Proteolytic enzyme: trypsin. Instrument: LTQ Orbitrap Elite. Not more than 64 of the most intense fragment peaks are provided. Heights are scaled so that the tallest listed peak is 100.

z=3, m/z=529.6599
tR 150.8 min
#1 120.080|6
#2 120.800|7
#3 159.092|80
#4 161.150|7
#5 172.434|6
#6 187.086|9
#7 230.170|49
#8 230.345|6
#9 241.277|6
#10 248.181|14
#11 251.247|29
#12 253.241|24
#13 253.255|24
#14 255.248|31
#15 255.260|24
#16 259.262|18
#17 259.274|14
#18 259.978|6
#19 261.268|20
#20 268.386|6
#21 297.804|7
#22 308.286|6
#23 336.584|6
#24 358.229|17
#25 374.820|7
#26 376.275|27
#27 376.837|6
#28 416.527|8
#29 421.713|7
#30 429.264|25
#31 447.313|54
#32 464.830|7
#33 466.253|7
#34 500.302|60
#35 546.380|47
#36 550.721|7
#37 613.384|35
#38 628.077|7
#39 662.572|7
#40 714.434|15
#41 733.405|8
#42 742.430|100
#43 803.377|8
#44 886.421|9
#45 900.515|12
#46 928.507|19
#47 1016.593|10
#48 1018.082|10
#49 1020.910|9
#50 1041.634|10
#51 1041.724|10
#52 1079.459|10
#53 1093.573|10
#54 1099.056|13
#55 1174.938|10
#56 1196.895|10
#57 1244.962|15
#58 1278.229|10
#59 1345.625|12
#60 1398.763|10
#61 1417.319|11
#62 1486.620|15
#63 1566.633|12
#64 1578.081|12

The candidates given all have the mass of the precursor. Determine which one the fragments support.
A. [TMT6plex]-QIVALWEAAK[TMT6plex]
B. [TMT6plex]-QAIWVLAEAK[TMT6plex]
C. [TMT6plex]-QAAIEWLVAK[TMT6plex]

Answer: C
A count of matched b and y ions gives 3 for A, 4 for B and 9 for C.

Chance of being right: 99%
Assignments:
m/z 376.28: y1
m/z 447.31: y2
m/z 546.38: y3
m/z 358.23: b1
m/z 429.26: b2
m/z 500.30: b3
m/z 613.38: b4
m/z 742.43: b5
m/z 928.51: b6
m/z 714.43: a5
m/z 900.52: a6
m/z 159.09: imm W
m/z 230.17: tag ion